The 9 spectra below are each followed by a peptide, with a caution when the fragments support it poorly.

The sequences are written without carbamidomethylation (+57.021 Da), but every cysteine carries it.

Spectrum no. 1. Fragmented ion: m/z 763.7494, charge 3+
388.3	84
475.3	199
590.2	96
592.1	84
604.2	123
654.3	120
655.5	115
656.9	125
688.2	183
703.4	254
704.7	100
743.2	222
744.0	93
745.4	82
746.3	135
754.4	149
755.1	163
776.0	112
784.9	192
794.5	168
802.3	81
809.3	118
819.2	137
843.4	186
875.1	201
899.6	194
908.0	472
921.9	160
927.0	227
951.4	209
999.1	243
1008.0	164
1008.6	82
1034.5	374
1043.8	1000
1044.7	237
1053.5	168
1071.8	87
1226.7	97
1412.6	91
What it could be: {"LALATALQSATADM(+15.99)IVVESLAGK": "strong"}
Elemental formula: C99H173N25O34S
Error: -1.5 ppm
Bond coverage: 11 of 22
Precursor neutral mass: 2288.226 Da
Ion assignments:
  1043.8 b21^2+
  908.0 b18^2+
  1034.5 b21-18^2+
  703.4 y7
  999.1 b20-18^2+
  951.4 b19^2+
  875.1 y17^2+
  475.3 y5
  784.9 b16-18^2+
  843.4 b17^2+
  688.2 b14^2+
  1053.5 y21^2+
  1008.0 b20^2+
  754.4 y15^2+ or a8
  604.2 y6
  654.3 b7
  388.3 y4
  802.3 y8

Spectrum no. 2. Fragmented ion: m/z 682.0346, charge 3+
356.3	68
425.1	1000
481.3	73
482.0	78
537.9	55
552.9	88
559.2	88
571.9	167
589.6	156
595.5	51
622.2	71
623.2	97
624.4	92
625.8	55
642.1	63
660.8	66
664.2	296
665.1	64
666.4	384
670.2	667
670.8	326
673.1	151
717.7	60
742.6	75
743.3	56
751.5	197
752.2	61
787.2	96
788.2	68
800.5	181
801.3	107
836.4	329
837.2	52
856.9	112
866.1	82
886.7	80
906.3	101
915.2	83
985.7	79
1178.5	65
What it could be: {"GSAGTAS(+79.97)TSGLLLPPLRPLR": "moderate", "GSAGTAST(+79.97)SGLLLPPLRPLR": "very weak", "GSAGT(+79.97)ASTSGLLLPPLRPLR": "very weak"}
Too few site-determining ions to place the modification firmly.
Precursor neutral mass: 2043.082 Da
Ion assignments for the first candidate:
  425.1 y7^2+
  666.4 y12^2+
  836.4 y15^2+
  751.5 y6
  800.5 y14^2+ or b9
  906.3 y17-18^2+
  623.2 y11^2+
  787.2 y15-98^2+
  915.2 y17^2+
  866.1 y17-98^2+
  886.7 y16^2+ or b19-98^2+
  481.3 y8^2+
  356.3 b5-18
  1178.5 b13-18
  743.3 b16-18^2+
  537.9 y9^2+

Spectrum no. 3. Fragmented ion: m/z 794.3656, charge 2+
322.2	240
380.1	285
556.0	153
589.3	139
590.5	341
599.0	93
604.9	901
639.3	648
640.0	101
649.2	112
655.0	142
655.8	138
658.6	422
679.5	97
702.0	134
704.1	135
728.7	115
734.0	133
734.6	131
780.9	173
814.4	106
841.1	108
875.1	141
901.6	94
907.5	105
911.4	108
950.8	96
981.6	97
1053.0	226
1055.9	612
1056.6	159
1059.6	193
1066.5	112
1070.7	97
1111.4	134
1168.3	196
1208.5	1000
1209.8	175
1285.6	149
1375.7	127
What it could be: {"VLS(+79.97)PPLS(+79.97)PSLDFR": "moderate", "VLS(+79.97)PPLSPS(+79.97)LDFR": "very weak"}
Too few site-determining ions to place the modification firmly.
Precursor neutral mass: 1586.717 Da
Ion assignments for the first candidate:
  1208.5 y10
  604.9 y10^2+
  639.3 y11-98^2+
  380.1 b3
  322.2 y2
  589.3 b6-98
  1111.4 y9
  1375.7 y11

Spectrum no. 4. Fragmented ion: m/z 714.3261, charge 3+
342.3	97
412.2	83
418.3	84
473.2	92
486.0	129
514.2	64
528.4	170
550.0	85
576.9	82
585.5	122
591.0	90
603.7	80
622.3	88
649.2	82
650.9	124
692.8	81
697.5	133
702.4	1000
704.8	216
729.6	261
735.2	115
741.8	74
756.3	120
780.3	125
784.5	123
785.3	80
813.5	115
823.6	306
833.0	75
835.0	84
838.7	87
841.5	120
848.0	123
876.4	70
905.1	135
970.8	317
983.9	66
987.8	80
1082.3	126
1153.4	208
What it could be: {"DTNS(+79.97)GGGVDAAGAFGTPIANIR": "weak", "DT(+79.97)NSGGGVDAAGAFGTPIANIR": "very weak"}
Too few site-determining ions to place the modification firmly.
Precursor neutral mass: 2139.956 Da
Ion assignments for the first candidate:
  823.6 y8-18
  729.6 b17-98^2+ or b16^2+
  1153.4 b13
  528.4 b13-98^2+
  650.9 b14^2+
  784.5 y7
  585.5 y12-18^2+
  841.5 y8
  813.5 y18-18^2+
  342.3 y6^2+
  473.2 y4
  835.0 b18^2+
  983.9 b21^2+
  514.2 b6-98

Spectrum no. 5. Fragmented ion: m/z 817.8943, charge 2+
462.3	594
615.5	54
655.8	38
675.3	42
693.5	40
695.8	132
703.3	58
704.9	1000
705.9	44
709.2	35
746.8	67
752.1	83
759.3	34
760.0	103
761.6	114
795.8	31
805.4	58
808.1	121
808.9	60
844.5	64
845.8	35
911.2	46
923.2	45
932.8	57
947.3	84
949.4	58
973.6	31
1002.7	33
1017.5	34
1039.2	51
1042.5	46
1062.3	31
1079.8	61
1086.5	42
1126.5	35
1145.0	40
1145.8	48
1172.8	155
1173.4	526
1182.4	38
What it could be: {"(+42.01)-ALPGQTT(+79.97)PEGVPAFK": "weak", "(+42.01)-ALPGQT(+79.97)TPEGVPAFK": "weak"}
Too few site-determining ions to place the modification firmly.
Precursor neutral mass: 1633.774 Da
Ion assignments for the first candidate:
  704.9 y13^2+
  462.3 y4
  1173.4 b11
  1172.8 b12-98
  695.8 y13-18^2+
  761.6 y14^2+
  844.5 y8
  693.5 b7-98
  1126.5 y10
  1017.5 b9

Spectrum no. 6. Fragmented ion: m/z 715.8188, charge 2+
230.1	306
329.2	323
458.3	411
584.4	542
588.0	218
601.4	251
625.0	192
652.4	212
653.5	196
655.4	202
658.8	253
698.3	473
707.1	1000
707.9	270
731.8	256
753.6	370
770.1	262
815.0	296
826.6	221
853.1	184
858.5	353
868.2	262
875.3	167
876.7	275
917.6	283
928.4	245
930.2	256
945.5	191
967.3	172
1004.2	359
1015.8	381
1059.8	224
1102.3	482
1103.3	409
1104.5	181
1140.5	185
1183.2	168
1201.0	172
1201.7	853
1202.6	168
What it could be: {"TQVSFDAGS(+79.97)PSVR": "very strong"}
Elemental formula: C57H92N17O24P
Error: -0.6 ppm
Bond coverage: 6 of 12
Precursor neutral mass: 1429.623 Da
Ion assignments:
  707.1 precursor-18^2+
  1201.7 y11
  584.4 y6-98
  1102.3 y10
  458.3 y4
  1103.3 y10 13C
  1015.8 y9
  753.6 y7
  329.2 b3
  230.1 b2
  917.6 y9-98
  868.2 y8
  601.4 y11^2+
  655.4 y7-98
  1140.5 b11-17
  1202.6 y11 13C
  875.3 b9-98

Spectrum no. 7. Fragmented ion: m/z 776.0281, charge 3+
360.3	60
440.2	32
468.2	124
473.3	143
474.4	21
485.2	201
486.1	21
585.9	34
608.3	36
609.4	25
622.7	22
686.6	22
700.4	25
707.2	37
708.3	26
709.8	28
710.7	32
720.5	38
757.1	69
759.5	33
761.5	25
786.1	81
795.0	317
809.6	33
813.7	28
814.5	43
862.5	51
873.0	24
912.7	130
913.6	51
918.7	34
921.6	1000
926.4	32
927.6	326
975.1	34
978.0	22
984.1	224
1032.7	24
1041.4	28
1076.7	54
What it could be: {"SGLNIPGVAESY(+79.97)DEGGNLINAR": "weak", "SGLNIPGVAES(+79.97)YDEGGNLINAR": "weak"}
Too few site-determining ions to place the modification firmly.
Precursor neutral mass: 2325.062 Da
Ion assignments for the first candidate:
  921.6 y17^2+
  927.6 b18^2+
  795.0 y14^2+
  984.1 b19^2+
  485.2 b5
  473.3 y4
  912.7 y17-18^2+ or y17-17^2+
  468.2 b5-17
  360.3 y3
  814.5 y8
  720.5 b8-18
  809.6 b9
  759.5 y13^2+
  926.4 y9-17
  700.4 y6
  873.0 y16^2+
  978.0 y18^2+
  474.4 y4 13C
  486.1 b5 13C

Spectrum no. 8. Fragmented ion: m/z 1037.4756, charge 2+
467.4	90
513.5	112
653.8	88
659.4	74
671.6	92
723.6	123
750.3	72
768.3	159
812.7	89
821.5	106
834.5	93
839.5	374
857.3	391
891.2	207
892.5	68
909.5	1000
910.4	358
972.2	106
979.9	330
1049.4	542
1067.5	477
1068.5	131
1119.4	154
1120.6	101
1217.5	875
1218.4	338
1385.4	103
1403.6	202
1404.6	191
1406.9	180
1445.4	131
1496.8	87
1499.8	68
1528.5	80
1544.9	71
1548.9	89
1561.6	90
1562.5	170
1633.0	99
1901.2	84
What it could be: {"DAALAAGTWPLPGYGSGS(+79.97)FR": "weak", "DAALAAGTWPLPGYGS(+79.97)GSFR": "very weak"}
Too few site-determining ions to place the modification firmly.
Precursor neutral mass: 2072.937 Da
Ion assignments for the first candidate:
  909.5 y9-98
  1217.5 y11
  1067.5 b11
  857.3 b9
  839.5 b9-18
  1218.4 y11 13C
  979.9 y19^2+
  1403.6 y12
  1404.6 y12 13C
  1406.9 y13-98
  1119.4 y11-98
  1068.5 b11 13C
  513.5 b6
  1633.0 y15
  671.6 b8
  1561.6 y14
  1528.5 b16
  1544.9 y14-17
  892.5 y8-18

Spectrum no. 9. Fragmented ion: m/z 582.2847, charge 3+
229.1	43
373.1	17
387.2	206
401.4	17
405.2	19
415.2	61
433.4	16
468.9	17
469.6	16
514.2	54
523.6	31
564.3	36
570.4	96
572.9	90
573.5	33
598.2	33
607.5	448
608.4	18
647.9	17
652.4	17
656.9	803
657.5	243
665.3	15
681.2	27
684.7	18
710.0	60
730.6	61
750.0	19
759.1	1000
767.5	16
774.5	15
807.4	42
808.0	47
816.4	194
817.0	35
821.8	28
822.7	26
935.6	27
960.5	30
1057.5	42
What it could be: {"IDGFVRPFT(+79.97)ESQLR": "moderate", "IDGFVRPFTES(+79.97)QLR": "very weak"}
Too few site-determining ions to place the modification firmly.
Precursor neutral mass: 1743.832 Da
Ion assignments for the first candidate:
  759.1 y12^2+
  656.9 y10^2+
  607.5 y9^2+
  816.4 y13^2+
  572.9 b10-98^2+
  415.2 b4-18
  730.6 y11^2+
  710.0 y12-98^2+
  514.2 b5-18
  229.1 b2
  1057.5 y8
  960.5 y7

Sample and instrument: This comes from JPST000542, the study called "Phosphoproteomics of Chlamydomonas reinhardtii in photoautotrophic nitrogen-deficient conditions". The study asks which phosphorylation events depend on the kinase TAR1 in Chlamydomonas reinhardtii under photoautotrophic nitrogen-deficient conditions with air containing 5% CO2. Wild type, the tar1-1 mutant and a third line (C1, probably a complemented line) were sampled at 0, 0.5 and 6 h, with four replicates each, for phosphoproteomics. The peptides come from proteins digested with trypsin. MS used: LTQ Orbitrap. Fragment masses are of low resolution, good to about 0.5 m/z.